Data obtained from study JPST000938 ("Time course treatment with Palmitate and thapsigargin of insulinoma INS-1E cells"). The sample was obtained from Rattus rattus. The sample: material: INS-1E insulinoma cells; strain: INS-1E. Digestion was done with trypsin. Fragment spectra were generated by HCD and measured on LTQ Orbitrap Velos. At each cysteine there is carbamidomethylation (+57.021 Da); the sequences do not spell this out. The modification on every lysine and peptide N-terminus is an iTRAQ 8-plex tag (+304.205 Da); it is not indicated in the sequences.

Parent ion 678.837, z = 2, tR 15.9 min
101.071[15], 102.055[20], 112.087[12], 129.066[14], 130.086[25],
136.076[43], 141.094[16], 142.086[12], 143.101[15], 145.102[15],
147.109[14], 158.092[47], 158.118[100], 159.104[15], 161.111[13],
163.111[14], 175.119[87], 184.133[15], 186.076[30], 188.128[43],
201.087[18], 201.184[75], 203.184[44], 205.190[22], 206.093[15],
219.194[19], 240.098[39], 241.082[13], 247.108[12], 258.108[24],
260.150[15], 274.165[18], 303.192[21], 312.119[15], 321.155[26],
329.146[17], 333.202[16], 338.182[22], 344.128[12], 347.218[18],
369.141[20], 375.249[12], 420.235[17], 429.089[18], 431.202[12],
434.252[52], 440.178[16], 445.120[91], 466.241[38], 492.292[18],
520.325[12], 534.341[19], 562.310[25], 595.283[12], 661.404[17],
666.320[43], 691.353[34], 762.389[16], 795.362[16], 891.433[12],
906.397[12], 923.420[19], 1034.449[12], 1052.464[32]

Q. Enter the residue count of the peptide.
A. Peptide length = 8 residues.

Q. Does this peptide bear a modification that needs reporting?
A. No, there is none to report.

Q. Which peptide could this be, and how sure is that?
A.
* EQEAEQYR: 99%

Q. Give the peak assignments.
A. 175.119 [y1]; 338.182 [y2]; 466.241 [y3]; 595.283 [y4]; 666.320 [y5]; 795.362 [y6]; 923.420 [y7]; 434.252 [b1]; 562.310 [b2]; 691.353 [b3]; 762.389 [b4]; 891.433 [b5]; 158.092 [y1-NH3]; 321.155 [y2-NH3]; 906.397 [y7-NH3]; 329.146 [internal QEA]; 101.071 [Imm-Q]; 102.055 [Imm-E]; 112.087 [Imm-R-NH3]; 136.076 [Imm-Y]

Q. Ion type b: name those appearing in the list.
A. b1, b2, b3, b4 and b5.